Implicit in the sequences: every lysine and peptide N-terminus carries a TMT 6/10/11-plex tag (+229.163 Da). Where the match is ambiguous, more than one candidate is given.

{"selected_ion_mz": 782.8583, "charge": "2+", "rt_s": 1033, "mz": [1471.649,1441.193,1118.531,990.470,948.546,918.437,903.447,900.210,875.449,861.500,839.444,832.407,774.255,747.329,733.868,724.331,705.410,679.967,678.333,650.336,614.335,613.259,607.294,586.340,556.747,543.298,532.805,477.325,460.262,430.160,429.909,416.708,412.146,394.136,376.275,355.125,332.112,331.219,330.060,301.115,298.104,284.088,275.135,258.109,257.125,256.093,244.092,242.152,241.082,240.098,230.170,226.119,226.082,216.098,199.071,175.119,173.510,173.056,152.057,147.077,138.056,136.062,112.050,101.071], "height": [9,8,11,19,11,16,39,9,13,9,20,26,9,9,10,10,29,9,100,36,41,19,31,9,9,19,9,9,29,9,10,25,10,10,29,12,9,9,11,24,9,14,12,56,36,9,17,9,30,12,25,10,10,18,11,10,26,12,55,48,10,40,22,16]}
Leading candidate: TEM[Oxidation]APGASQGDQQ
Confidence in the match: secure
Close rivals: none
Modifications: oxidation on M3; Error: -1.1 ppm; Bond coverage: 10 of 12; Protein match: CKLF-like MARVEL transmembrane domain-containing protein 5 (CMTM5, Q96DZ9); Protein positions: 211-223; Protein's organism: Homo sapiens
What each peak is: 147.08 (y1); 275.14 (y2); 331.22 (b1); 460.26 (b2); 607.29 (b3); 678.33 (b4); 832.41 (b6); 903.45 (b7); 990.47 (b8); 1118.53 (b9); 257.13 (y2-H2O); 258.11 (y2-NH3); 430.16 (y4-NH3); 543.30 (b3-CH4SO); 614.34 (b4-CH4SO); 839.44 (b7-CH4SO); 650.34 (a4); 875.45 (a7); 216.10 (int. GAS); 226.12 (int. APG); 301.12 (int. QGD); 101.07 (imm Q); 230.17 (cleaved tag)

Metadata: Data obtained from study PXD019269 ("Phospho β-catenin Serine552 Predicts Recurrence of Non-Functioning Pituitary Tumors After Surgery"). Derived from Homo sapiens. Recorded for this sample: material: pituitary tumour tissue; clinical group: non-functioning pituitary tumour; extract: TiO2 phosphopeptide enrichment; tmt channels: non-invasive/non-recurrent (126), invasive (127, 129), recurrent (130); fraction: bRPLC fraction 7. Digestion: trypsin. Fragmentation by HCD; spectra measured on LTQ Orbitrap.